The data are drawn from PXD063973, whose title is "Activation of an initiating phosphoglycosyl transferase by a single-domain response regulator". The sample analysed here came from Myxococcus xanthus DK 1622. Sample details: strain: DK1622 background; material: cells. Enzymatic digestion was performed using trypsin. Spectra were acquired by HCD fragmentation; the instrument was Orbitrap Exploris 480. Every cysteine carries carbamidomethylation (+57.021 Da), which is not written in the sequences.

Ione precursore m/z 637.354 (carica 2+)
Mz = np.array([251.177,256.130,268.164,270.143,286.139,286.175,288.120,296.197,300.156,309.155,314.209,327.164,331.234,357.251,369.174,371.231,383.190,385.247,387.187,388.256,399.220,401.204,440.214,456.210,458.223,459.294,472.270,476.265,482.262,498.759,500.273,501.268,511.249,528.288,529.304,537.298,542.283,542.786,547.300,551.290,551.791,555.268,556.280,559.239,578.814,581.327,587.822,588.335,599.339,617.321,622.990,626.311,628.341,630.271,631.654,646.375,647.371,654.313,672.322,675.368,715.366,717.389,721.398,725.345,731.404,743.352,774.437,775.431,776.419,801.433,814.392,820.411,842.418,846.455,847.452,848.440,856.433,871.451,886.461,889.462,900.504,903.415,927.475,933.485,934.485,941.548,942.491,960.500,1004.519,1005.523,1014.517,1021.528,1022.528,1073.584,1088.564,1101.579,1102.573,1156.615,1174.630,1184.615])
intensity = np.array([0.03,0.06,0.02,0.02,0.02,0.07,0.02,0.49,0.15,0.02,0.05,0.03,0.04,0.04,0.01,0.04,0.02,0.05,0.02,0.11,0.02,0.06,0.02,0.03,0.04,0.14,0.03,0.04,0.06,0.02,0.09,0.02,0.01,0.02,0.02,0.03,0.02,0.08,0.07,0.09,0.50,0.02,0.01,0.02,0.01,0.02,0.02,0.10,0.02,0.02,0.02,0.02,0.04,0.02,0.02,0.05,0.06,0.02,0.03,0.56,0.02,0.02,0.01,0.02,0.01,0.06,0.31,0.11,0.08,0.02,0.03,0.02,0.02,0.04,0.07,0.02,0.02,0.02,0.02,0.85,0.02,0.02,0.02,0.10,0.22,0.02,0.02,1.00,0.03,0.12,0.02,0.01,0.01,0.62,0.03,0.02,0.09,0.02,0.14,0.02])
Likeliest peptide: VTLADVSEAGLAK (firm)
PTMs: none
Formula: C55H96N14O20
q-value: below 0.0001
Protein match: 3-hydroxybutyryl-CoA dehydrogenase (mmgB, Q1D5U1)
Organism: Myxococcus xanthus
Measured neutral mass: 1272.693 Da
Identified fragments:
y3: 331.23
y4: 388.26
y5: 459.29
y6: 588.34
y7: 675.37
y8: 774.44
y9: 889.46
y10: 960.50
y11: 1073.58
y11++: 537.30
y12: 1174.63
y12++: 587.82
b3: 314.21
b4: 385.25
b5: 500.27
b6: 599.34
y4-NH3: 371.23
y9-H2O: 871.45
y10-H2O: 942.49
y11-H2O++: 528.29
y12-H2O: 1156.62
y12-H2O++: 578.81
b3-H2O: 296.20
b5-H2O: 482.26
b6-H2O: 581.33
a4: 357.25
int(TLA-H2O): 268.16
int(ADV): 286.14
int(TLA): 286.18
int(SEA): 288.12
int(LAD): 300.16
int(VSEA): 387.19
int(TLAD): 401.20